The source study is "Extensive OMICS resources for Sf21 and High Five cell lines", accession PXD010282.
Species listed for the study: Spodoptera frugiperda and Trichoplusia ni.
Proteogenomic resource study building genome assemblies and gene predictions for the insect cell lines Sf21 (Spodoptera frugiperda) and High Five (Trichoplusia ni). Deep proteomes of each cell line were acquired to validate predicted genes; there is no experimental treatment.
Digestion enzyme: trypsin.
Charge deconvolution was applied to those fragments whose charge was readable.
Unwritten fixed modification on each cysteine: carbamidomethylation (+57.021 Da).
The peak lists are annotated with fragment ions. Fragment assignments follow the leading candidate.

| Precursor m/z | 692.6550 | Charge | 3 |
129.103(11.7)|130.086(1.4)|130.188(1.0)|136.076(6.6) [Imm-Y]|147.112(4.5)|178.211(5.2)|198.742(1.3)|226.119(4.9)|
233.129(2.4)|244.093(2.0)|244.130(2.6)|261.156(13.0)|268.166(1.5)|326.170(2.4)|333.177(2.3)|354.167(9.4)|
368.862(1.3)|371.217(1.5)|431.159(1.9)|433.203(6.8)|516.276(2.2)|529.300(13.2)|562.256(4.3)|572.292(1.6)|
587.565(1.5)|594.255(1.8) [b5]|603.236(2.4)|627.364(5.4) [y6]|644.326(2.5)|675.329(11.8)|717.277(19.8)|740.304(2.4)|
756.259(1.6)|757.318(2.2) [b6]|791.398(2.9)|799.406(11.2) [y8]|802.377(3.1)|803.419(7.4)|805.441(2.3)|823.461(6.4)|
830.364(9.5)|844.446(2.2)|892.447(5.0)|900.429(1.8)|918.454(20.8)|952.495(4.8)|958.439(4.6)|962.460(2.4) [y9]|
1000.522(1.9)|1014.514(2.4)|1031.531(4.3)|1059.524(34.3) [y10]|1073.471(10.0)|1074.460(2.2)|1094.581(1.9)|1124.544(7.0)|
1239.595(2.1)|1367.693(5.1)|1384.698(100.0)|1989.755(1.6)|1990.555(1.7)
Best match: QSYSQYIM(ox)PYGDLNPGAR
Confidence in the match: 90%
Modified residues: oxidation on M8 | Molecular formula: C91H134N24O30S | Calculated mass: 2074.9418 Da | Error: +0.6 ppm | Share of listed intensity explained: 15% | Cleavages seen: 6 of 17 | Precursor neutral mass: 2074.943 Da | Order taken from the database: Q1-Q5, I7-M8, G11-D12, L13-R18